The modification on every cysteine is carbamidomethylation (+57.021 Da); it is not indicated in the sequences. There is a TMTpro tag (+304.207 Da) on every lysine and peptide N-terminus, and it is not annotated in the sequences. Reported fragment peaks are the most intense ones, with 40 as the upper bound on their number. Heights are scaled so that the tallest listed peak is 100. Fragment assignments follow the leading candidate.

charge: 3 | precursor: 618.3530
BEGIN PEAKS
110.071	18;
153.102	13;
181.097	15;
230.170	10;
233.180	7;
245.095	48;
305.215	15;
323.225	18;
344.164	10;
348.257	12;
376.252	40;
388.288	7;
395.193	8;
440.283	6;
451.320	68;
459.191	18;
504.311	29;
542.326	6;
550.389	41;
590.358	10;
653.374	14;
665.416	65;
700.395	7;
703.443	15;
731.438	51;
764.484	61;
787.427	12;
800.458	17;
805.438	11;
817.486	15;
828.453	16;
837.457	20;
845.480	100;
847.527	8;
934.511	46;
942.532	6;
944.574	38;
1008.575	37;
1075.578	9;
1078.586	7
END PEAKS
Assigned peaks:
b5	845.480
y1	451.320
y3	665.416
y4	764.484
b4	731.438
internal PM[+15.9949]	245.095
y2	550.389
b1	376.252
y6-CH4SO	944.574
y6	1008.575
b2	504.311
internal PM[+15.9949]VD	459.191
b5-NH3	828.453
a5	817.486
intact tag	305.215
a4	703.443
a1	348.257
a3	590.358
internal PM[+15.9949]V	344.164
y5-CH4SO	847.527
b6	942.532
Possible sequences:
1. AQNLNPM[+15.9949]VDVK | 0.99
Modified residues: oxidation on M7 | Formula: C68[13C]14H139N17[15N]4O24S | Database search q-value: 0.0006

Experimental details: The sample was sourced from Rattus norvegicus. Experimental condition: material: hippocampus; time: aged (70 weeks old at start); tmt mix: ethanol gavage and water gavage rats; fraction: 2. The proteins underwent trypsin digestion. MS used: Q Exactive HF.